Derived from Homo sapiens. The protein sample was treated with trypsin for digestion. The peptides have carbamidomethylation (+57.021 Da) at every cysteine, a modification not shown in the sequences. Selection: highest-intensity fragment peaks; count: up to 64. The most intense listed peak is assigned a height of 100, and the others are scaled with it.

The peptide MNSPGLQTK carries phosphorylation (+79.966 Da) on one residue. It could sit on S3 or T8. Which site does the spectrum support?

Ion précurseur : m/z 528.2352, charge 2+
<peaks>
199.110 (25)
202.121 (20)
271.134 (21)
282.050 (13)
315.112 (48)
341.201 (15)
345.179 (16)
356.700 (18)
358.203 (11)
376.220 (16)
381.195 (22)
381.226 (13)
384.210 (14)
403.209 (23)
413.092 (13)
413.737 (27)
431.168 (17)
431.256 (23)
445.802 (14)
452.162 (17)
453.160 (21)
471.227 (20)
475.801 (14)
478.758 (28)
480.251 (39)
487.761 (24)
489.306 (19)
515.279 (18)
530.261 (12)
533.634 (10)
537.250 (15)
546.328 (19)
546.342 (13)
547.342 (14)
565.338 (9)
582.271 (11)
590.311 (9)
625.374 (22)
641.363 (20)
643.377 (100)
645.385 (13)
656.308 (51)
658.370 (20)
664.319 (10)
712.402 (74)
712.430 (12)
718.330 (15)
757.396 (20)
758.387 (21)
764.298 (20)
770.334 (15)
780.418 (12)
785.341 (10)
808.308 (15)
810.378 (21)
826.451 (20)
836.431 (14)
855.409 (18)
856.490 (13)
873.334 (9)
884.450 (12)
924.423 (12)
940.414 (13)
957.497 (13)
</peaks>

The site turns out to be S3: MNS(+79.97)PGLQTK. y4 at 489.306, y5 at 546.328 and y6 at 643.377: consistent with S3, not with T8.

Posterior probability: 99%
Peak labels:
  315.112 b3-H3PO4
  376.220 y3
  413.092 b3
  489.306 y4
  546.328 y5
  582.271 b6-H3PO4
  625.374 y6-H2O
  643.377 y6
  712.402 y7-H3PO4
  808.308 b7
  810.378 y7
  826.451 y8-H3PO4
  924.423 y8